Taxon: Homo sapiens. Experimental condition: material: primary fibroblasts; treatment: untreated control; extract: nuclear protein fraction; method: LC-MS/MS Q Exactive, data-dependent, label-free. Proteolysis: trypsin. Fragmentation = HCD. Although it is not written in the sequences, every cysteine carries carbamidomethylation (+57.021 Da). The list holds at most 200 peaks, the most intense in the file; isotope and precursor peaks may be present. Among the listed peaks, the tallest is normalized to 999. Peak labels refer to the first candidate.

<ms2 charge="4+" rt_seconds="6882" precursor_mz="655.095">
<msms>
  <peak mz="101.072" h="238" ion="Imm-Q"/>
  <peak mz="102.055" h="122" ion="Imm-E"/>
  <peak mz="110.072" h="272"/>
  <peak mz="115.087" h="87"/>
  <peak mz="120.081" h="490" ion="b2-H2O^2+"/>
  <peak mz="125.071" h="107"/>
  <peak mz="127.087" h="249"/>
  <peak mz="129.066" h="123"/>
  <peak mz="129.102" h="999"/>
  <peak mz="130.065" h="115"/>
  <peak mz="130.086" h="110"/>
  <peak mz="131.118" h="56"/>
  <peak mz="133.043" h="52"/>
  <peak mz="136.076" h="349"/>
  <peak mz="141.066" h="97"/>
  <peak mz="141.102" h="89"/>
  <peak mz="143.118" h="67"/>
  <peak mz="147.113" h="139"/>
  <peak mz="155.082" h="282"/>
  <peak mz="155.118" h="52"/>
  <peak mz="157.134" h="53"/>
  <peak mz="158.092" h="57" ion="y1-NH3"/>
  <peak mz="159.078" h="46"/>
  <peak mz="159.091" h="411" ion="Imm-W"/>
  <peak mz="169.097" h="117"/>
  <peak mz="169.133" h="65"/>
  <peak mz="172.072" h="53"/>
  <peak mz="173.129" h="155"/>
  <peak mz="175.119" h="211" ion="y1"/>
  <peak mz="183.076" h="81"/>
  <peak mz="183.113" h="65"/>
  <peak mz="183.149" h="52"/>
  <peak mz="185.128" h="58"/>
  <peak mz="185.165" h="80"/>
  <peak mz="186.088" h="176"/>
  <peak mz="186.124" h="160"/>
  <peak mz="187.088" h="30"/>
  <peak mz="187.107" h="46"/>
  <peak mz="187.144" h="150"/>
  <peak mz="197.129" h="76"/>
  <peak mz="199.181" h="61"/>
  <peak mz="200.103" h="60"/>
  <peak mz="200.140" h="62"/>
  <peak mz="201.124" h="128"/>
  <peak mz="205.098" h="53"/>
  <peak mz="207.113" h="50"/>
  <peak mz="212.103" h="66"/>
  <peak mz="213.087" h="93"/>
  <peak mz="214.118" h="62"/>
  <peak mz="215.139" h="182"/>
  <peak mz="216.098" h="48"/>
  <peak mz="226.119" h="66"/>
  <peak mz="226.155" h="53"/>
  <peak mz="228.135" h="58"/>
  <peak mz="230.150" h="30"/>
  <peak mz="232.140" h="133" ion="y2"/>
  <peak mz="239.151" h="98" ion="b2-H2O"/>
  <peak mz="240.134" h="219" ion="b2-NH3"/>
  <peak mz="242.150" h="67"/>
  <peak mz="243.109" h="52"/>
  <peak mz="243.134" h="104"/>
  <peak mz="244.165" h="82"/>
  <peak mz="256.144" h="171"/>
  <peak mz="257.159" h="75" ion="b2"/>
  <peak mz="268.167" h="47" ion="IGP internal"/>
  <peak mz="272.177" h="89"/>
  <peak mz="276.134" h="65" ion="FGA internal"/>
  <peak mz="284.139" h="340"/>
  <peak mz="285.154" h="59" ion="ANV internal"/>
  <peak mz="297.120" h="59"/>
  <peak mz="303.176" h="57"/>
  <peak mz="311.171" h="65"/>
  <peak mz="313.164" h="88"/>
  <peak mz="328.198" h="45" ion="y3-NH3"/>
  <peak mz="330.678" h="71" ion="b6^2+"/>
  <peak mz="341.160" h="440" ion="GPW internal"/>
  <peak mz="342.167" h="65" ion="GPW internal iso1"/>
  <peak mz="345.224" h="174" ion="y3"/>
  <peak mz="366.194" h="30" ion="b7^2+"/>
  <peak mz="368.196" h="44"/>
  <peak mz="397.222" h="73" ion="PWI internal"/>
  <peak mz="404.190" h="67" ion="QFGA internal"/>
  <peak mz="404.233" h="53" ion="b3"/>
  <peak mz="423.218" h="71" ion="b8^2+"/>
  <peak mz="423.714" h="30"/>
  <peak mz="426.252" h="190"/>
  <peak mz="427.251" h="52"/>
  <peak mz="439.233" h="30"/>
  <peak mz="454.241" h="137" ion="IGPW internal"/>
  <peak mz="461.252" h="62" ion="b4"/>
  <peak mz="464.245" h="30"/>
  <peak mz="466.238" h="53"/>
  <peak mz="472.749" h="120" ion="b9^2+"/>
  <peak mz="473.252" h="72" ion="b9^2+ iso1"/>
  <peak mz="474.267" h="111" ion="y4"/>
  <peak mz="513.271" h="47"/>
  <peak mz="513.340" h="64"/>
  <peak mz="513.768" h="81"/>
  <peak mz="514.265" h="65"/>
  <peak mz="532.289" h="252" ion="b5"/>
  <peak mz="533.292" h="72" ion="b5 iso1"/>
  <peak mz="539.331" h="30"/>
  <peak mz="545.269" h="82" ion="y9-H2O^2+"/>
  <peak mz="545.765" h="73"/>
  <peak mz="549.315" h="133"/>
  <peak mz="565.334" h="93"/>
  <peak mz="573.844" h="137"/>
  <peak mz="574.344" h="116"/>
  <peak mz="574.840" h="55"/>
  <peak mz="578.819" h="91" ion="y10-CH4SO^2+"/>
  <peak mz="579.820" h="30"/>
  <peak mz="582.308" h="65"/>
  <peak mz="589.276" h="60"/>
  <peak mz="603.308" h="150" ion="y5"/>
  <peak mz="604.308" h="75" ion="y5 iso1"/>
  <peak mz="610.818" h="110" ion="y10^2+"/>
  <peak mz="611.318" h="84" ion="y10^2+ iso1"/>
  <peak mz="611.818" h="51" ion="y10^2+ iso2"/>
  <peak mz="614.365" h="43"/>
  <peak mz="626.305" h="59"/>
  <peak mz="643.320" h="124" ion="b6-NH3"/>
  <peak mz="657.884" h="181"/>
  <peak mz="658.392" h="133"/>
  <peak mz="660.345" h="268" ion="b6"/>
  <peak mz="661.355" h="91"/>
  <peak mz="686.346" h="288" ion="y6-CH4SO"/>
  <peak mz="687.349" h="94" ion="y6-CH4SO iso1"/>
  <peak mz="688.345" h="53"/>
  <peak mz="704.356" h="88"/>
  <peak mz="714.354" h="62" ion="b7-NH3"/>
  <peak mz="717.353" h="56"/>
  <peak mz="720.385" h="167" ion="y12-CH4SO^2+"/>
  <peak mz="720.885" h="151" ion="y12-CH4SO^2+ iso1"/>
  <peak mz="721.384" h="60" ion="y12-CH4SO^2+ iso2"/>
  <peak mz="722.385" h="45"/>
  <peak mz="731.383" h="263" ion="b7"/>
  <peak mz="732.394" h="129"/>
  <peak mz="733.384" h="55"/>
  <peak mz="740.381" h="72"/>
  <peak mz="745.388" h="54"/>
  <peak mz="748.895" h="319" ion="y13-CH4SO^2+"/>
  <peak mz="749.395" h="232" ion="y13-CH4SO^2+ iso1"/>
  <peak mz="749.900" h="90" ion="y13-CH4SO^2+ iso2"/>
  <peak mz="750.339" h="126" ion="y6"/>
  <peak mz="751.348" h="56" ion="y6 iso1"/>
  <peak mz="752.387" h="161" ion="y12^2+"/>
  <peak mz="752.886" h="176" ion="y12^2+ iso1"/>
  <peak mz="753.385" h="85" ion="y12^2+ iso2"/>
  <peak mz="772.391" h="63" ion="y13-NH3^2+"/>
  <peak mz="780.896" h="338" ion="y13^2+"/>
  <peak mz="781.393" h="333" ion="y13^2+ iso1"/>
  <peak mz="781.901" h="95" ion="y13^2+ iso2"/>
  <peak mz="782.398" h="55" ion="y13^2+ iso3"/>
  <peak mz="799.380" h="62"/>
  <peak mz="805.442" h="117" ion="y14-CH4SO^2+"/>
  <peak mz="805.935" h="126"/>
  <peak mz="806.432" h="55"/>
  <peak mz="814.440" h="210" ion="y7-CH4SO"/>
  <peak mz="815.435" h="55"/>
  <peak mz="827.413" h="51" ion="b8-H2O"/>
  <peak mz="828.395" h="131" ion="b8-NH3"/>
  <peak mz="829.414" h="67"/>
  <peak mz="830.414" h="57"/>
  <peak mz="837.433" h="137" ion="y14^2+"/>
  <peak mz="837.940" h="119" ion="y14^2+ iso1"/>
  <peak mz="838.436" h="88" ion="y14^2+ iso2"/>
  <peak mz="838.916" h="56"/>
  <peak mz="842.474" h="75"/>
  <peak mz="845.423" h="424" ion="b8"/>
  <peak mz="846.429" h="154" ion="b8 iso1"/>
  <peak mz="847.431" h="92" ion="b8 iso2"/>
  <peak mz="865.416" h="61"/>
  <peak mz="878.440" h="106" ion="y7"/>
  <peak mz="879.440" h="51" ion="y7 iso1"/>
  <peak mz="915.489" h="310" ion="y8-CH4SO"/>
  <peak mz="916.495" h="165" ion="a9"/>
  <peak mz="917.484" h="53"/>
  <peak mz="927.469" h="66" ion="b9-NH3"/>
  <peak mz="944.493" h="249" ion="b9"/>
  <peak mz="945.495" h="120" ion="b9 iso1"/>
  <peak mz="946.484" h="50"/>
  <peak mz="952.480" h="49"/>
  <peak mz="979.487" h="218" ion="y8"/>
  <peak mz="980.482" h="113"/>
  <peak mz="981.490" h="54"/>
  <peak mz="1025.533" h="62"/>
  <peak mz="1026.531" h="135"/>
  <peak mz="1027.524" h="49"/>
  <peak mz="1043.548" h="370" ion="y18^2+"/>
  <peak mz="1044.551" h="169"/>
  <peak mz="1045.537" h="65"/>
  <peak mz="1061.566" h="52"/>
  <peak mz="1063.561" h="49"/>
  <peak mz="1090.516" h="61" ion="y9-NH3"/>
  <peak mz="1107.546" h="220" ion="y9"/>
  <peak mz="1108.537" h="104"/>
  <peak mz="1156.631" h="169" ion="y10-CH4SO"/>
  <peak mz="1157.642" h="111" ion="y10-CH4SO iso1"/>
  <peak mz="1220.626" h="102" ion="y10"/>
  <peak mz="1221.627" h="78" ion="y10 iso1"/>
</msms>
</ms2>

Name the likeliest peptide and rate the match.
1. KQFGAQANVIGPWIQTKM[+15.9949]EEIGR - very strong

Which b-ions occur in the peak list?
b2, b3, b4, b5, b6, b7, b8 and b9.

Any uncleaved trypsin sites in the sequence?
Total missed: 2 (after K1 and K17).

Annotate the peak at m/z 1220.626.
The ion y10 accounts for m/z 1220.626: the last 10 residues (IQTKMEEIGR), charge 1+.

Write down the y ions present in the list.
y1, y2, y3, y4, y5, y6, y7, y8, y9, y10, y12, y13, y14 and y18.